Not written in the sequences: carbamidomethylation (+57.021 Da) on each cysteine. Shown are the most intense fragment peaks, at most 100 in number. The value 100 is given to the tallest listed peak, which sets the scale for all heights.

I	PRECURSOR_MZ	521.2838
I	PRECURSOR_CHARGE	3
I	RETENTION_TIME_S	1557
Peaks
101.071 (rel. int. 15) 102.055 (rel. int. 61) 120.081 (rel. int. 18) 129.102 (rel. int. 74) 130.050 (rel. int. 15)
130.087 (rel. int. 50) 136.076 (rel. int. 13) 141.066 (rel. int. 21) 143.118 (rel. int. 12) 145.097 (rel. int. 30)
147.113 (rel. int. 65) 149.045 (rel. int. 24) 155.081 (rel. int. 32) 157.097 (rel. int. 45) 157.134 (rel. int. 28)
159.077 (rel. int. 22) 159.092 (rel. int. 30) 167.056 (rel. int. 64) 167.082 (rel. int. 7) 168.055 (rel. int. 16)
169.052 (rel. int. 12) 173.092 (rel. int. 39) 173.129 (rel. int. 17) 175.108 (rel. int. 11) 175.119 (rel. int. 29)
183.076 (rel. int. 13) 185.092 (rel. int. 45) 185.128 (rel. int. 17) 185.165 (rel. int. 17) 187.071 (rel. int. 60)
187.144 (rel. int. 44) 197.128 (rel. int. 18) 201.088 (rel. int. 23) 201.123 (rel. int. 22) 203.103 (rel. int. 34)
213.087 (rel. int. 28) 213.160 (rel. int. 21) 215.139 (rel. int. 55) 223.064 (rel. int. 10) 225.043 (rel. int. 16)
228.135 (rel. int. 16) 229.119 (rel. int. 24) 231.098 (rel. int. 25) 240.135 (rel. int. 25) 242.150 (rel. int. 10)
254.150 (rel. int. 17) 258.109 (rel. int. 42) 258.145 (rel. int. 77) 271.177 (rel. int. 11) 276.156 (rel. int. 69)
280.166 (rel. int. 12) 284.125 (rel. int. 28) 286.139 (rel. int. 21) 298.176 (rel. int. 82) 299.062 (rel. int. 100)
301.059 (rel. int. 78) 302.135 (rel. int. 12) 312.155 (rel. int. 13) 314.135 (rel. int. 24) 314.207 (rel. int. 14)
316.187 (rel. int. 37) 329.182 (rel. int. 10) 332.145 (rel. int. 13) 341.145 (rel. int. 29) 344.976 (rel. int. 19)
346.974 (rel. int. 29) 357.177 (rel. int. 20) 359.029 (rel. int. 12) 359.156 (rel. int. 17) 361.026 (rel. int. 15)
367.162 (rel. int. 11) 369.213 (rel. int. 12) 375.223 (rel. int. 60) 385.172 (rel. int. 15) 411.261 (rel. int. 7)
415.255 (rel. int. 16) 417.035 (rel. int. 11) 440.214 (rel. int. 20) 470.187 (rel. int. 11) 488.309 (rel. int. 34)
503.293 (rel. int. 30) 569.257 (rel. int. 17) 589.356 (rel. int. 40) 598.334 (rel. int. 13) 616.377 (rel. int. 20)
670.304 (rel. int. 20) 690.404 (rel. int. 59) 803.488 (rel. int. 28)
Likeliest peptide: VGEATETALTTLVEK
Chance of being right: 99%
Modifications: none; Mass error: +3.1 ppm; Bonds covered: 10 of 14; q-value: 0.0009; Protein: Sarcoplasmic/endoplasmic reticulum calcium ATPase 1 (Atp2a1, Q8R429); Location: 437-451; Measured neutral mass: 1560.830 Da
What each peak is: 102.055 is immonium E | 129.102 is a2+ | 130.087 is y1-NH3+ | 147.113 is y1+ | 157.097 is b2+ | 258.109 is internal GEA | 258.145 is a3+ | 276.156 is y2+ | 284.125 is internal EAT-H2O | 286.139 is b3+ | 298.176 is internal LTT-H2O | 302.135 is internal EAT | 314.135 is internal TET-H2O | 314.207 is internal TLV | 316.187 is internal LTT | 329.182 is a4+ | 332.145 is internal TET | 357.177 is b4+ | 359.156 is internal GEAT | 375.223 is y3+ | 415.255 is internal TTLV | 440.214 is b5-H2O+ | 488.309 is y4+ | 569.257 is b6-H2O+ | 589.356 is y5+ | 670.304 is b7-H2O+ | 690.404 is y6+ | 803.488 is y7+

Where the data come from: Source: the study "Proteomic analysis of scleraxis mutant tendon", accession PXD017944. Sample source (organism): Mus musculus. The sample: material: plantaris tendon; genotype: scleraxis mutant; treatment: mechanical overload; time: 7 days overload; extract: 4 M guanidine-HCl soluble fraction. Protein digestion was performed with trypsin. What were the spectra measured on? Q Exactive.